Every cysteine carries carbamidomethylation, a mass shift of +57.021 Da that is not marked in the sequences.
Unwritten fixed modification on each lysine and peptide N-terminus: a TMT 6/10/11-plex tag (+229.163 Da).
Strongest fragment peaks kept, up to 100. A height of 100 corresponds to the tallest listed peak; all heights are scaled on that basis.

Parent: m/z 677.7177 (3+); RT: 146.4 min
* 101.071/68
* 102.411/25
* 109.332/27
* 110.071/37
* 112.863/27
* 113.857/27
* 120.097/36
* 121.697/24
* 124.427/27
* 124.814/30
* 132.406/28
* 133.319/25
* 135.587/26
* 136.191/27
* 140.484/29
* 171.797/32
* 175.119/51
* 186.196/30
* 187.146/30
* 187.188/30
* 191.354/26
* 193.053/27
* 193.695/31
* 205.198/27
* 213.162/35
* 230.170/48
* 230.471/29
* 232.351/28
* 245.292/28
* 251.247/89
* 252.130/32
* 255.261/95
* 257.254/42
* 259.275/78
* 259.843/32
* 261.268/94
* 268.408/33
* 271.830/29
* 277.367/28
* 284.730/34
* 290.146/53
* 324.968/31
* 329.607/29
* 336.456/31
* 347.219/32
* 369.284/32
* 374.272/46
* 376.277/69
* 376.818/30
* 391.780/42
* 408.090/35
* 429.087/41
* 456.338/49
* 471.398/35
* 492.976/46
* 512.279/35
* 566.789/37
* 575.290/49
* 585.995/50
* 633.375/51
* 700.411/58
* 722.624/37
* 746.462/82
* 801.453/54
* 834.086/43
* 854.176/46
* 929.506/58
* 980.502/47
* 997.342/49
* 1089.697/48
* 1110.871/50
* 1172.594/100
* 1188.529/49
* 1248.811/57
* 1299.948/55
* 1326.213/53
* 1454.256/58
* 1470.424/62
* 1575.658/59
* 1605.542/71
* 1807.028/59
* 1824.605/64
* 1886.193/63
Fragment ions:
* 376.277 = y1 +K
* 633.375 = y3 +EQ
* 746.462 = y4 +I
* 456.338 = b2 +LI
* 700.411 = b4 +ED
* 801.453 = b5 +T
* 929.506 = b6 +Q
* 1172.594 = b8 +QD
* 101.071 = imm. Q
* 230.170 = tag ion
Leading candidate: LIEDTQQDLIEQK
Certainty: strong, 90%
Alternatives: n/a
Molecular formula: C83[13C]8H153N19[15N]2O30; Calculated monoisotopic mass: 2030.1301 Da; Mass error: +0.6 ppm; Explained intensity: 17%; Backbone bonds with an ion: 8 of 12; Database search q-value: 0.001; From protein: Protein bicaudal D (MGAL_10B002600, A0A8B6CXG8); Precursor neutral mass: 2030.131 Da; Stretches of unproven order: L1-I2, E3-D4, Q7-D8, E11-Q12

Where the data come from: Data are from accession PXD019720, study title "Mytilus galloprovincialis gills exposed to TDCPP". Origin (species): Mytilus galloprovincialis. Sample conditions: run type: fraction series; material: gills; mixed conditions: control, solvent control (acetone) and TDCPP 10 µg/L at 7 and 28 days; extract: high pH reversed-phase peptide fraction; fraction: fraction 3. Digestion of the proteins employed trypsin. Measured on LTQ Orbitrap Elite.